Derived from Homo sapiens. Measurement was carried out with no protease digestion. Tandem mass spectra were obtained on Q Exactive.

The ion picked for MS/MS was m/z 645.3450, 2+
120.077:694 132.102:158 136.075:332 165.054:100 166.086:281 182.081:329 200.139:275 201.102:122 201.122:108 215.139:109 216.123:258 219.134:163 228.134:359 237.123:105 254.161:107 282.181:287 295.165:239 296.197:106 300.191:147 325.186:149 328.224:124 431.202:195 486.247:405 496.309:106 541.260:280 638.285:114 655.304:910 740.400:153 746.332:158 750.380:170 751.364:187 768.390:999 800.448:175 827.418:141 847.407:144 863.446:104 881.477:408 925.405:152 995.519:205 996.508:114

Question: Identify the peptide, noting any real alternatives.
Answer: NPLSQDILNLY
Match confidence: 0.99

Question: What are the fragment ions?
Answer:
768.39 b7
655.30 b6
881.48 b8
228.13 int. LN
136.08 Imm-Y
182.08 y1
541.26 int. PLSQD
200.14 int. LN-CO
295.17 y2
995.52 b9
751.36 b7-NH3
750.38 b7-H2O
325.19 b3
201.12 int. LS

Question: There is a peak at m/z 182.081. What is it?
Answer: The peak at m/z 182.081 belongs to y1, i.e. the last residue (Y), charge 1+.

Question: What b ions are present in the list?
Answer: b3, b6, b7, b8 and b9.

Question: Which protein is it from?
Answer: CCR4-NOT transcription complex subunit 6-like (CNOT6L, Q96LI5), residues 135 to 145.

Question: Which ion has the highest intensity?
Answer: The signal at m/z 768.390 corresponds to b7, namely the first 7 residues (NPLSQDI), charge 1+.